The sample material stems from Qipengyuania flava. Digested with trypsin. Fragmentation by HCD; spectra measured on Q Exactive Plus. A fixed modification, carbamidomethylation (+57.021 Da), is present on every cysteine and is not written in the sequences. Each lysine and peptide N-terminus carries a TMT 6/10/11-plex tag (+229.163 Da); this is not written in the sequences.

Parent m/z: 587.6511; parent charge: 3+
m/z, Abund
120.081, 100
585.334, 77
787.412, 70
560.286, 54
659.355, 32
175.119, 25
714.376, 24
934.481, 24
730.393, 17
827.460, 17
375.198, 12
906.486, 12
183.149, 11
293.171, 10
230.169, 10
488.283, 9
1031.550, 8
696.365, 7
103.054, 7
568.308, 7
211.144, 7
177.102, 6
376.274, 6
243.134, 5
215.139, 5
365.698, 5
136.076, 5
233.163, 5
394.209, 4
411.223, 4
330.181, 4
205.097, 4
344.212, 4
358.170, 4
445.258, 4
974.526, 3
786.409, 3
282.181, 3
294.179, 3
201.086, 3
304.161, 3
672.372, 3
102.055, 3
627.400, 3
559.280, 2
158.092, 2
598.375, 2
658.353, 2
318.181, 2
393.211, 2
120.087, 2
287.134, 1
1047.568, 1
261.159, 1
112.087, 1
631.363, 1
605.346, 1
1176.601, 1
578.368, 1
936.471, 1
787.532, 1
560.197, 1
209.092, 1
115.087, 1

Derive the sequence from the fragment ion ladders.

The precursor's neutral mass is 1759.931 Da, given m/z 587.6511 and charge 3+.

y ladder, starting at 19.018 for water plus a proton, read from the C-terminus:
y1 175.119: +156.101 = R
y2 304.161: +129.042 = E
y3 375.198: +71.037 = A
y4 488.283: +113.085 = L/I
y5 585.334: +97.051 = P
y6 714.376: +129.042 = E
y7 827.460: +113.084 = L/I
y8 974.526: +147.066 = F
y9 1031.550: +57.024 = G
Final y -> MH+: 729.39 = a gap that this step does not resolve

b ions: N-terminus first, starting mass one proton (1.007):
b1 344.212: +343.205 = N with the terminal +229.16
b2 445.258: +101.046 = T
b3 560.286: +115.028 = D
b4 659.355: +99.069 = V
b5 730.393: +71.038 = A
b6 787.412: +57.019 = G
b7 934.481: +147.069 = F
b8 1047.568: +113.087 = L/I
b9 1176.601: +129.033 = E

The match is NTDVAGFLEPLAER (calculated mass 1759.931 Da). Note that the steps do not separate L from I.

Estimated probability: 99%
Annotation: 102.055 [imm(E)] | 112.087 [imm(R-NH3)] | 120.081 [imm(F)] | 158.092 [y1-NH3] | 175.119 [y1] | 177.102 [int(GF-CO)] | 183.149 [int(PL-CO)] | 201.086 [int(AE)] | 205.097 [int(GF)] | 211.144 [int(PL)] | 215.139 [int(LE-CO)] | 230.169 [intact tag] | 233.163 [int(FL-CO)] | 243.134 [int(LE)] | 261.159 [int(FL)] | 282.181 [int(PLA)] | 287.134 [y2-NH3] | 293.171 [y5²⁺] | 304.161 [y2] | 318.181 [int(GFL)] | 344.212 [b1] | 358.170 [y3-NH3] | 375.198 [y3] | 411.223 [int(EPLA)] | 445.258 [b2] | 488.283 [y4] | 560.286 [b3] | 568.308 [y5-NH3] | 585.334 [y5] | 631.363 [a4] | 659.355 [b4] | 696.365 [y6-H2O] | 714.376 [y6] | 730.393 [b5] | 787.412 [b6] | 827.460 [y7] | 906.486 [a7] | 934.481 [b7] | 974.526 [y8] | 1031.550 [y9] | 1047.568 [b8] | 1176.601 [b9]